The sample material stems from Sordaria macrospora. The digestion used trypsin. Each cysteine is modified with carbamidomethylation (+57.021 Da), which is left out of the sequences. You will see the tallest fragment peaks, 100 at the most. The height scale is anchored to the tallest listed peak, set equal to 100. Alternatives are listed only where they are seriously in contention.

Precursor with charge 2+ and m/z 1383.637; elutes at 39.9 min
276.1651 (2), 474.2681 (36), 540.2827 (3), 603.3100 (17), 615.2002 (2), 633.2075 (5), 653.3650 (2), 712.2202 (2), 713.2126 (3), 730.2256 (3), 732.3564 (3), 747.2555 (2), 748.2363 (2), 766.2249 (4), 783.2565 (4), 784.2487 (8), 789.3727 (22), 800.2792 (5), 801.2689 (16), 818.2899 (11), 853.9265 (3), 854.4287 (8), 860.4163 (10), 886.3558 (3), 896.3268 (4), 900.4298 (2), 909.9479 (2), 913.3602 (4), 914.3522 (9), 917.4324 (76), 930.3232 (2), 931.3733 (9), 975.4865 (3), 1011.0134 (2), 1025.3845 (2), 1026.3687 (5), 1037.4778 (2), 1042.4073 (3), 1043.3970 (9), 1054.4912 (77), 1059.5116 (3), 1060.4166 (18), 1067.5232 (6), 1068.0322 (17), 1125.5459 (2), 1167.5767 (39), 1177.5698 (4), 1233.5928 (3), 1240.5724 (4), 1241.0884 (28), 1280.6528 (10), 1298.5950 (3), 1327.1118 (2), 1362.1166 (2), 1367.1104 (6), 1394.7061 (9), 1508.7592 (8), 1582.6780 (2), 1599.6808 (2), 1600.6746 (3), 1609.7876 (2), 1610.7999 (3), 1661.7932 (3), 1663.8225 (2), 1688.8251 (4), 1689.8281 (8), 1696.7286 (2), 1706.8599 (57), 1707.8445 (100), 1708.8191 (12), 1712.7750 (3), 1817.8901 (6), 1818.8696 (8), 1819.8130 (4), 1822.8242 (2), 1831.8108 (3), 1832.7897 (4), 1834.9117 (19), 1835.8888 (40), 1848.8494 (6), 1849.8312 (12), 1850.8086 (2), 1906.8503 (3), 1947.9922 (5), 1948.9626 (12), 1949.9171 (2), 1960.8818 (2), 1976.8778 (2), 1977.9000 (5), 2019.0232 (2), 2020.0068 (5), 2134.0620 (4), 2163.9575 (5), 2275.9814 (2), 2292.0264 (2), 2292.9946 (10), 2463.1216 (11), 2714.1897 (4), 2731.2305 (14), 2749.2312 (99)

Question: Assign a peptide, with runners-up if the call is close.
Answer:
1. NGDGSSDNAIEPTNNIIHGAGEEPTTR (0.99)

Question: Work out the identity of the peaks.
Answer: y2 at 276.1651; y4 at 474.2681; y5 at 603.3100; y6 at 732.3564; y7 at 789.3727; y8 at 860.4163; y9 at 917.4324; y10 at 1054.4912; y11 at 1167.5767; y12 at 1280.6528; y13 at 1394.7061; y14 at 1508.7592; y15 at 1609.7876; y16 at 1706.8599; y16^2 at 853.9265; y17 at 1835.8888; y18 at 1948.9626; y19 at 2020.0068; y20 at 2134.0620; y20^2 at 1067.5232; y24^2 at 1240.5724; b7 at 633.2075; b8 at 747.2555; b9 at 818.2899; b10 at 931.3733; b11 at 1060.4166; b16 at 1599.6808; b17 at 1712.7750; b18 at 1849.8312; b19 at 1906.8503; b20 at 1977.9000; b22 at 2163.9575; b23 at 2292.9946; y10-17 at 1037.4778; y16-18 at 1688.8251; y16-17 at 1689.8281; y17-18 at 1817.8901; y17-17 at 1818.8696; y24-17 at 2463.1216; b7-18 at 615.2002; b8-17 at 730.2256; b9-18 at 800.2792; b9-17 at 801.2689; b10-18 at 913.3602; b10-17 at 914.3522; b11-18 at 1042.4073; b11-17 at 1043.3970; b16-17 at 1582.6780; b18-18 at 1831.8108; b18-17 at 1832.7897; b20-17 at 1960.8818; b23-17 at 2275.9814; int PTNNII at 653.3650; b16 isotope at 1600.6746; y15 isotope at 1610.7999

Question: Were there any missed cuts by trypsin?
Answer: No missed cleavages.